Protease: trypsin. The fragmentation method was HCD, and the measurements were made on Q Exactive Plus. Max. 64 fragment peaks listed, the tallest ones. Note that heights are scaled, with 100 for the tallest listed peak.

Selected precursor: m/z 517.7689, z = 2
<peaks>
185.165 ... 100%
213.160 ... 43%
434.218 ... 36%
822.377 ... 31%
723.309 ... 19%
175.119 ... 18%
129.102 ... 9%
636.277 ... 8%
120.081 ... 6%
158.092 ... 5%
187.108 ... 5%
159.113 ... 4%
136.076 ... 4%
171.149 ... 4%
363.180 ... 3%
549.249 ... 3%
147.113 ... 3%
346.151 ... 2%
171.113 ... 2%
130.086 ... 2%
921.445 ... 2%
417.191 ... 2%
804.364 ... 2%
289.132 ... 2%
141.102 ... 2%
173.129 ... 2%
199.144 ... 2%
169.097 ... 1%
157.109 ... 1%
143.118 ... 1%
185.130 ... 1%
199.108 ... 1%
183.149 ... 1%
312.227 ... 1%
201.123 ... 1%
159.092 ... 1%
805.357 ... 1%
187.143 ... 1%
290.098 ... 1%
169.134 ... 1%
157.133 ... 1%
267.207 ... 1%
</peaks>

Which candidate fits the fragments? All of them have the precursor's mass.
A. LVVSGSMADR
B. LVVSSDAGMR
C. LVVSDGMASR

The answer is B.

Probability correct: 99%
Ion assignments: 157.11 (y1-H2O); 158.09 (y1-NH3); 159.11 (VS-CO internal); 169.10 (VS-H2O internal); 171.15 (VV-CO internal); 175.12 (y1); 185.17 (a2); 187.11 (VS internal); 199.14 (VV internal); 213.16 (b2); 289.13 (y2-NH3); 290.10 (SSD internal); 312.23 (b3); 346.15 (y3-NH3); 363.18 (y3); 417.19 (y4-NH3); 434.22 (y4); 549.25 (y5); 636.28 (y6); 723.31 (y7); 804.36 (y8-H2O); 805.36 (y8-NH3); 822.38 (y8); 921.45 (y9)